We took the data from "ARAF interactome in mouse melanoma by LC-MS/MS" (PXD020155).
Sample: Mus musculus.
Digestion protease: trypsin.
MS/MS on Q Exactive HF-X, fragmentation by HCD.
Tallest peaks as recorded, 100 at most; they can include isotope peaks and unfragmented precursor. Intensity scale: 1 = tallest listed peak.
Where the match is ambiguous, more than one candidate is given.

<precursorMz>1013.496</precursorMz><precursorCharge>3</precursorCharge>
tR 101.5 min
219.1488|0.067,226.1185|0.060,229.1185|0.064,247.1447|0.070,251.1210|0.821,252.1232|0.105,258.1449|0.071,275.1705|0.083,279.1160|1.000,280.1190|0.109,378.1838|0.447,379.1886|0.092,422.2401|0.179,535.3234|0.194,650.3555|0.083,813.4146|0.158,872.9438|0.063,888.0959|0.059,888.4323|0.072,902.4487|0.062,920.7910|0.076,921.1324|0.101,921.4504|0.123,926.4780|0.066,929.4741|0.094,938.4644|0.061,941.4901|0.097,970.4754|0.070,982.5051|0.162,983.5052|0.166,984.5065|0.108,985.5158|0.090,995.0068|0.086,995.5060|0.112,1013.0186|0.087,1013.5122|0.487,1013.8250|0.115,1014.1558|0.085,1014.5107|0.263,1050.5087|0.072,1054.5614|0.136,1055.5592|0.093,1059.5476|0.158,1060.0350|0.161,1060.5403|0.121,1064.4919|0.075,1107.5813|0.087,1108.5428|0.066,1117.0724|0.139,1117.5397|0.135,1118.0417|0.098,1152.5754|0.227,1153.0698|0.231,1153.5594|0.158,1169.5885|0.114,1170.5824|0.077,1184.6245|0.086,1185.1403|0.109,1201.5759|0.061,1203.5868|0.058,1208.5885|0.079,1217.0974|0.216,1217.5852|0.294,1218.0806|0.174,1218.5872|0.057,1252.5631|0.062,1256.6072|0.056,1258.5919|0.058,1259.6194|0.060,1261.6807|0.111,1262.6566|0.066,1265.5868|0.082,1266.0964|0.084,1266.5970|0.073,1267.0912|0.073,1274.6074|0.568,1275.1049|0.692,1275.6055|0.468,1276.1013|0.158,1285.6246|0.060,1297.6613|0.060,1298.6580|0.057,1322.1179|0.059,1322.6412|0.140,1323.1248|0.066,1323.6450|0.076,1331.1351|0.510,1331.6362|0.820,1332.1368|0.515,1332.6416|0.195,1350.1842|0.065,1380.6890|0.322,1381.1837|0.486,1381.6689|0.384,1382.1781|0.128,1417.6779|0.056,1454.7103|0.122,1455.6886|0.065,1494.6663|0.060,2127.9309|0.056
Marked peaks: {"275.17": "y2+", "422.24": "y3+", "535.32": "y4+", "650.36": "y5+", "813.41": "y6+", "1054.56": "y8+", "1169.59": "y9+", "1297.66": "y10+", "872.94": "y14++", "995.01": "y16++", "1059.55": "y17++", "1117.07": "y18++", "1152.58": "y19++", "1217.10": "y20++", "1274.61": "y21++", "1331.14": "y22++", "1380.69": "y23++", "920.79": "y23+++", "279.12": "b2+", "378.18": "b3+", "1252.56": "b21++", "258.14": "y2-NH3+", "1108.54": "y18-NH3++", "1208.59": "y20-NH3++", "1265.59": "y21-H2O++", "1322.12": "y22-H2O++", "1322.64": "y22-NH3++", "251.12": "a2+", "219.15": "internal FV-CO", "229.12": "internal LD", "247.14": "internal FV", "252.12": "a2+ M+1", "280.12": "b2+ M+1", "379.19": "b3+ M+1", "921.13": "y23+++ M+1", "995.51": "y16++ M+1", "1055.56": "y8+ M+1", "1153.07": "y19++ M+1", "1170.58": "y9+ M+1", "1266.10": "y21-H2O++ M+1", "1266.60": "y21-H2O++ M+2", "1267.09": "y21-H2O++ M+3", "1275.10": "y21++ M+1", "1275.61": "y21++ M+2", "1276.10": "y21++ M+3", "1298.66": "y10+ M+1", "1331.64": "y22++ M+1", "1332.14": "y22++ M+2", "1332.64": "y22++ M+3", "1381.18": "y23++ M+1"}
Best hit: MFVLDEADEMLSRGFKDQIYDIFQK
Estimated probability: 0.99
Elemental formula: C137H208N32O42S2 | Matched intensity: 66% | From protein: Eukaryotic initiation factor 4A-I (Eif4a1, P60843) | Position in protein: 178-202 | Precursor neutral mass: 3037.466 Da